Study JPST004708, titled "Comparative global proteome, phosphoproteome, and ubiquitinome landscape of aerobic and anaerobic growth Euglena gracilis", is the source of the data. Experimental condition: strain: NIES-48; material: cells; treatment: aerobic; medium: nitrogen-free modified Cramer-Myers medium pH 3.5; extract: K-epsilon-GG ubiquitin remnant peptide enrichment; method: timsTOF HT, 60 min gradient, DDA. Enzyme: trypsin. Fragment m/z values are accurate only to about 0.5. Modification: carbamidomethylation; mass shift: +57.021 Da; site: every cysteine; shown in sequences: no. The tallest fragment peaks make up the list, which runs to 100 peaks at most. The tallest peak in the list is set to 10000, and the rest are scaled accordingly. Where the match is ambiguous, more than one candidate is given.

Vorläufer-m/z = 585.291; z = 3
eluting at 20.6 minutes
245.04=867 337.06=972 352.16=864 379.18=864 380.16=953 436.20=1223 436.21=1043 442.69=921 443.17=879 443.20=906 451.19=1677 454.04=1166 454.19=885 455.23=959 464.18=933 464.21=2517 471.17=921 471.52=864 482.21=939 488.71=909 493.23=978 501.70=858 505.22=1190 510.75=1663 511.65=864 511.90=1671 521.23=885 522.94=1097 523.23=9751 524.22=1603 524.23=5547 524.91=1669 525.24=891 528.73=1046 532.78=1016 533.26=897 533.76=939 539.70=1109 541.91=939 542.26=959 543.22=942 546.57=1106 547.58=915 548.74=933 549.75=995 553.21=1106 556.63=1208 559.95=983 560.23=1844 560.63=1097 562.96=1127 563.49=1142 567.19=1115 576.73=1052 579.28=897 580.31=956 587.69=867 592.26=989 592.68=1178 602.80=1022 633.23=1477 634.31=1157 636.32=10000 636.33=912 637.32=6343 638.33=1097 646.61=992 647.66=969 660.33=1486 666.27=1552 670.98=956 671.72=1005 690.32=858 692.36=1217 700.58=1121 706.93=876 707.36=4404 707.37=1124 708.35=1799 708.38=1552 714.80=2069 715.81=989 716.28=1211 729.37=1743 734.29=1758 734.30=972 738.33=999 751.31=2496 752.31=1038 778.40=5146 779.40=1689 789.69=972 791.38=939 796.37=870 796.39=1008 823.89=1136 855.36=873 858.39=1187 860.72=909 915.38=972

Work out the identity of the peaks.
379.18 [y3+], 436.20 [y4+], 523.23 [y5+], 636.32 [y6+], 707.36 [y7+], 778.40 [y8+], 510.75 [y9++], 633.23 [b6+], 734.29 [b7+], 488.71 [b8++], 559.95 [b10++], 716.28 [b7-H2O+], 779.40 [y8+ M+1]

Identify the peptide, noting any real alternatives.
YPGNSNTK(+114.04)AAISGFGR - 99%

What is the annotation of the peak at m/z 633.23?
The signal at m/z 633.23 is annotated b6+: the first 6 residues (YPGNSN), charge 1+.

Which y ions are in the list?
y3, y4, y5, y6, y7, y8 and y9.